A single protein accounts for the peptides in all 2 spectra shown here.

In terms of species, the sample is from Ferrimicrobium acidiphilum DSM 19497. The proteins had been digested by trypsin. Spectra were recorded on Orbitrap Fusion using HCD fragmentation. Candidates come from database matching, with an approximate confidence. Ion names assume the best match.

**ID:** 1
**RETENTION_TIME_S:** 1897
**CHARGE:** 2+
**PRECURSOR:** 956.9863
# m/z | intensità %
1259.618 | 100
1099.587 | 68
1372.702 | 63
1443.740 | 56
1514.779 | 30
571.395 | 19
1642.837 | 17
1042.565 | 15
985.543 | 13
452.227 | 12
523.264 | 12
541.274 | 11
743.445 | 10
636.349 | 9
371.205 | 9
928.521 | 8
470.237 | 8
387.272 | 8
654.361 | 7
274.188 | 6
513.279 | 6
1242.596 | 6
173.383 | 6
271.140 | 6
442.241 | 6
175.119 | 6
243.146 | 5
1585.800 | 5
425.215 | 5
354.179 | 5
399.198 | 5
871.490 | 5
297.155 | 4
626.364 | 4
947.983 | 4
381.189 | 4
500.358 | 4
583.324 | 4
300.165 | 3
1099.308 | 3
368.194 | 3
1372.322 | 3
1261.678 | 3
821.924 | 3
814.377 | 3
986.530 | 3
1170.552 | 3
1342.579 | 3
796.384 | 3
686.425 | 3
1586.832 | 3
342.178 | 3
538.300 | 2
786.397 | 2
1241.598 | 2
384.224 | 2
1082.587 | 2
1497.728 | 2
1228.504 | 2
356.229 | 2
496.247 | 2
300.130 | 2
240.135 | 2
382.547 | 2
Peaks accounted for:
m/z 1259.618: y13
m/z 1099.587: y12
m/z 1372.702: y14
m/z 1443.740: y15
m/z 1514.779: y16
m/z 571.395: y5
m/z 1642.837: y18
m/z 1042.565: y11
m/z 985.543: y10
m/z 452.227: b7-H2O
m/z 523.264: b8-H2O
m/z 541.274: b8
m/z 743.445: y7
m/z 636.349: b9-H2O
m/z 371.205: a6
m/z 928.521: y9
m/z 470.237: b7
m/z 387.272: y3
m/z 654.361: b9
m/z 274.188: y2
m/z 513.279: y11-NH3 2+
m/z 1242.596: y13-NH3
m/z 271.140: b4
m/z 442.241: a7
m/z 175.119: y1
m/z 243.146: a4
m/z 1585.800: y17
m/z 399.198: b6
m/z 871.490: y8
m/z 626.364: a9
m/z 947.983: precursor-H2O 2+
m/z 381.189: b6-H2O
m/z 500.358: y4
m/z 821.924: y18 2+
m/z 814.377: b10
m/z 1170.552: b15
m/z 1342.579: b17
m/z 796.384: b10-H2O
m/z 686.425: y6
m/z 786.397: a10
m/z 1241.598: y13-H2O
m/z 300.130: GGGQ internal
Sequence: GGGVGAAALC[Carbamidomethyl]GGGGQGDALLVR, firm, 99%

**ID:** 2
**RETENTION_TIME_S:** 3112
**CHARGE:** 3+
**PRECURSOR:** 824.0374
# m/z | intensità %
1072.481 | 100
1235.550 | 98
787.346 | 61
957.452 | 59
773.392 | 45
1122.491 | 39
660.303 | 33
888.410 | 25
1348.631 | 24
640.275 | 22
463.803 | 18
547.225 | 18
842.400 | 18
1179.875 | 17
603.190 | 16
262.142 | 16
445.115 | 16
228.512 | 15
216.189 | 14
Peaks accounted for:
m/z 1072.481: y9
m/z 1235.550: b11
m/z 787.346: y6
m/z 957.452: y8
m/z 773.392: b7
m/z 1122.491: b10
m/z 660.303: b6
m/z 888.410: b8
m/z 1348.631: y11
m/z 640.275: y5
m/z 547.225: b5
m/z 262.142: y2
Sequence: M[Oxidation]GDVQLIDSM[Oxidation]LYDGLFC[Carbamidomethyl]AFDK, firm, 99%

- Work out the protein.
  Probable acetyl-CoA acetyltransferase (FEAC_16510, A0A0D8FTW0).

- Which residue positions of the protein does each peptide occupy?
  MGDVQLIDSMLYDGLFCAFDK (134-154), GGGVGAAALCGGGGQGDALLVR (370-391).

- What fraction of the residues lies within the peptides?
  43 of 393 residues; coverage 11%.